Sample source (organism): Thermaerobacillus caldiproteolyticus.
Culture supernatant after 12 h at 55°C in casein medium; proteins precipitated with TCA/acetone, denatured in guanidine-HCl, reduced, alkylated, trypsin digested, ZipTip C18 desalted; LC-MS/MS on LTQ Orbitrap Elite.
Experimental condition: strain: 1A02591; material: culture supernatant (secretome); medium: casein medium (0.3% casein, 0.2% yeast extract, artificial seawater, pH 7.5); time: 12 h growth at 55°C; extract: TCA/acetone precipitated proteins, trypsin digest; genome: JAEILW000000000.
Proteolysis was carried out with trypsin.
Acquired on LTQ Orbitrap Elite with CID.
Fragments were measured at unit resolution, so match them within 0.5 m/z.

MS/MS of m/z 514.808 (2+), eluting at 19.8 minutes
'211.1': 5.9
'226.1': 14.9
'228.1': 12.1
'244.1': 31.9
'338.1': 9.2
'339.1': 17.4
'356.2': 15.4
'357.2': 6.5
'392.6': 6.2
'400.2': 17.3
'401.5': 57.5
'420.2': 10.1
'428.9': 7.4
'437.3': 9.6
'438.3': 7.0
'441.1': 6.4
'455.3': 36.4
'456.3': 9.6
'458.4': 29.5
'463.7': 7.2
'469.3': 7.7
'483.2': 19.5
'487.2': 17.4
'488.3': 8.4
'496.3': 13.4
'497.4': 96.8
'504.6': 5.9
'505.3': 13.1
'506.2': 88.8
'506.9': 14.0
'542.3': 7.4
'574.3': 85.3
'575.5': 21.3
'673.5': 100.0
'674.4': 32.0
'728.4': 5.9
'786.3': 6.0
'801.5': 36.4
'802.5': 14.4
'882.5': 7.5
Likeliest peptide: LNKVSPTAAK
Conf.: confident, 99%
Mods: none; Molecular formula: C45H81N13O14; Theoretical neutral mass: 1027.6026 Da; Backbone bonds with an ion: 6 of 9; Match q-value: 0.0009; From protein: Two-component system response regulator ResD (HNR31_000039, A0A7V9Z3B5); Species: Thermaerobacillus caldiproteolyticus; Precursor neutral mass: 1027.601 Da
Fragment ions:
'211.1': 5.9 (b2-NH3)
'226.1': 14.9 (n/a)
'228.1': 12.1 (b2)
'244.1': 31.9 (y5(2+))
'338.1': 9.2 (b3-H2O)
'339.1': 17.4 (b3-NH3)
'356.2': 15.4 (b3)
'357.2': 6.5 (n/a)
'392.6': 6.2 (n/a)
'400.2': 17.3 (n/a)
'401.5': 57.5 (y8(2+))
'420.2': 10.1 (n/a)
'428.9': 7.4 (n/a)
'437.3': 9.6 (b4-H2O)
'438.3': 7.0 (n/a)
'441.1': 6.4 (n/a)
'455.3': 36.4 (b4)
'456.3': 9.6 (b4 isotope)
'458.4': 29.5 (y9(2+))
'463.7': 7.2 (n/a)
'469.3': 7.7 (y5-H2O)
'483.2': 19.5 (n/a)
'487.2': 17.4 (y5)
'488.3': 8.4 (n/a)
'496.3': 13.4 (n/a)
'497.4': 96.8 (n/a)
'504.6': 5.9 (n/a)
'505.3': 13.1 (n/a)
'506.2': 88.8 (parent-H2O(2+))
'506.9': 14.0 (n/a)
'542.3': 7.4 (b5)
'574.3': 85.3 (y6)
'575.5': 21.3 (y6 isotope)
'673.5': 100.0 (y7)
'674.4': 32.0 (y7 isotope)
'728.4': 5.9 (n/a)
'786.3': 6.0 (n/a)
'801.5': 36.4 (y8)
'802.5': 14.4 (y8 isotope)
'882.5': 7.5 (b9)